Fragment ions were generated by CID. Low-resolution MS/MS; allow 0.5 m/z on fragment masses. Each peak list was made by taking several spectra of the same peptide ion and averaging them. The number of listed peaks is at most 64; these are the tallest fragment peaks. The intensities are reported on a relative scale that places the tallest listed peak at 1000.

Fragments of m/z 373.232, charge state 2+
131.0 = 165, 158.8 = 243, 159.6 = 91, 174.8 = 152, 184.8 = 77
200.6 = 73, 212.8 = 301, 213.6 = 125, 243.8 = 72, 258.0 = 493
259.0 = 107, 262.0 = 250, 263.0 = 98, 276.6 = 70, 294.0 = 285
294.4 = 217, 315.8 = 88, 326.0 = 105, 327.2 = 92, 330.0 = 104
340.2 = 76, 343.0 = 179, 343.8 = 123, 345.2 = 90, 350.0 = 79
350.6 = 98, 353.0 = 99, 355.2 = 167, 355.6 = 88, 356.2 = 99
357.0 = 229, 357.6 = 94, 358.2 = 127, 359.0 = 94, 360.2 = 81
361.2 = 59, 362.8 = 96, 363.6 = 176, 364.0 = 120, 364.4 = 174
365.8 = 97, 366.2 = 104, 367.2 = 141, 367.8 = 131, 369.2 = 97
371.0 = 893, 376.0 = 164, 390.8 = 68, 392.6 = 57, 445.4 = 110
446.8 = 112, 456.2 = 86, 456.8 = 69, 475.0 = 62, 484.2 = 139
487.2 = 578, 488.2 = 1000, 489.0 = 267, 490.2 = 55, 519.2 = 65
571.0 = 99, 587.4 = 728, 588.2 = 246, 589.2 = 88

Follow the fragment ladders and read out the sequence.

Taking the precursor at m/z 373.232 with its charge of 2+, we get a neutral mass of 744.449 Da.

y series, reading in from the C-terminus, initial value water plus a proton (19.018):
y1 174.8: +155.8 = R
y2 262.0: +87.2 = S
y4 488.2: +226.2 = maybe E + P, or L/I + L/I; order not shown
y5 587.4: +99.2 = V
Spacing between the final y ion and MH+: 158.1 = maybe A + S, or G + T; order not shown

In the b series, reading runs from the N-terminus and begins at a proton (1.007):
b2 158.8: +157.8 = maybe A + S, or G + T; order not shown
b3 258.0: +99.2 = V
b4 371.0: +113.0 = L/I
b5 484.2: +113.2 = L/I
From the last b ion to the whole peptide (MH+, less water): 243.2 = maybe D + K/Q, or E + N, or G + W, or R + S; order not shown

Sequence with mass gaps: {157.8}VLLSR. I and L are not distinguished.

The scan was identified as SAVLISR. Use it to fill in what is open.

Gap 157.8 -> SA (158.069)
Peptide mass: 744.449 Da (calculated).

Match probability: 0.95
Interpreted peaks: 488.2 (y4), 371.0 (b4), 587.4 (y5), 258.0 (b3), 262.0 (y2), 158.8 (b2), 131.0 (a2), 174.8 (y1), 484.2 (b5), 364.0 (precursor-H2O++), 353.0 (b4-H2O)